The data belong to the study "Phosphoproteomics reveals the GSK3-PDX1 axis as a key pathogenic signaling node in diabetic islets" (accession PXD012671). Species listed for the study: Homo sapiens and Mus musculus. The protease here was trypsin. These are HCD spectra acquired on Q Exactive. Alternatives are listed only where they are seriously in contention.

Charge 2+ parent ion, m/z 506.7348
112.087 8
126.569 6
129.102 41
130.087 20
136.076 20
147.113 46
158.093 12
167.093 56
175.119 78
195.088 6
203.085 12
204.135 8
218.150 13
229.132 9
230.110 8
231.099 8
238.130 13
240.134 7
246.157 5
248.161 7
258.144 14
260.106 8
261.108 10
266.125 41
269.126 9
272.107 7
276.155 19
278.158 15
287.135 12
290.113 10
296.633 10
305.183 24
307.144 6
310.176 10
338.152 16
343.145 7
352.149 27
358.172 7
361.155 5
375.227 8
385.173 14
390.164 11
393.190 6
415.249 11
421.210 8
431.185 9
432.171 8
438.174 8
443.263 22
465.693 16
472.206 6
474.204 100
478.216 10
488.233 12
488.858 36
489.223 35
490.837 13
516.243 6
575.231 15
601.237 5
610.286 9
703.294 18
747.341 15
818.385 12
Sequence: H[+57.0215]AHGDQYK, 0.50; alternatively [+57.0215]-HAHGDQYK, 0.40
Labelled peaks (first sequence): a1 (167.09), y1 (147.11), b2 (266.13), y1-H2O (129.10), b6 2+ (352.15), imm(Y) (136.08), y1-NH3 (130.09), b6 (703.29), b5 (575.23), y6 (747.34), b3-H2O (385.17), a2 (238.13), y7 (818.39), y2 (310.18), y5 (610.29), y3-NH3 (421.21), internal HGDQ (438.17), b6-H2O 2+ (343.15)